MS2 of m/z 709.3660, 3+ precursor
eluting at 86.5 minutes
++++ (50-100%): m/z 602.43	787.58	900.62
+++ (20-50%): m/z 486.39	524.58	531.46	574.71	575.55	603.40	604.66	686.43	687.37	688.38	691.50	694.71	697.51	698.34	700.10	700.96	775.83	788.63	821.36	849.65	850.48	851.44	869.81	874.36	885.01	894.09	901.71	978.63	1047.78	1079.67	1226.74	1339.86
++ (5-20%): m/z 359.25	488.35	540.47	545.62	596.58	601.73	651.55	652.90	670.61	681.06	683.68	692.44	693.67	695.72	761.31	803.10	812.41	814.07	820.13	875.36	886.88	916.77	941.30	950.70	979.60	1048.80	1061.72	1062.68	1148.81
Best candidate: RITDEAYETFLK(+57.02)NEIAR (probable, 90%)
Theoretical neutral mass: 2125.0804 Da
Mass error: -2.0 ppm
Explained intensity: 51%
Bond coverage: 11 of 16
Neutral mass: 2125.076 Da
Order taken from the database: R1-D4, E5-A6, A16-R17
Fragment matches: 359.25 y3; 486.39 b4; 488.35 y4; 524.58 y8(2+); 531.46 b9-H2O(2+); 540.47 b9(2+); 602.43 y5; 603.40 y5 M+1; 670.61 b11(2+); 686.43 b6; 687.37 b6 M+1; 787.58 y6; 788.63 y6 M+1; 820.13 b13(2+); 821.36 y13(2+); 849.65 b7; 900.62 y7; 901.71 y7 M+1; 941.30 b15(2+); 978.63 b8; 979.60 b8 M+1; 1047.78 y8; 1048.80 y8 M+1; 1079.67 b9; 1148.81 y9; 1226.74 b10; 1339.86 b11

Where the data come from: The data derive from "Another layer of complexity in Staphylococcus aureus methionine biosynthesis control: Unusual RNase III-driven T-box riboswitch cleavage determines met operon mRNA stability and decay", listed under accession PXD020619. Organism: Staphylococcus aureus subsp. aureus str. Newman. Experimental condition: strain: Newman; material: cells; medium: chemically defined medium without methionine; treatment: methionine addition after methionine deprivation; dose: 10 mM methionine; time: 240 min after methionine addition; method: Orbitrap Elite, label-free. Protease used: trypsin. Spectra were acquired by CID fragmentation. Expect fragment mass errors of up to 0.5 m/z.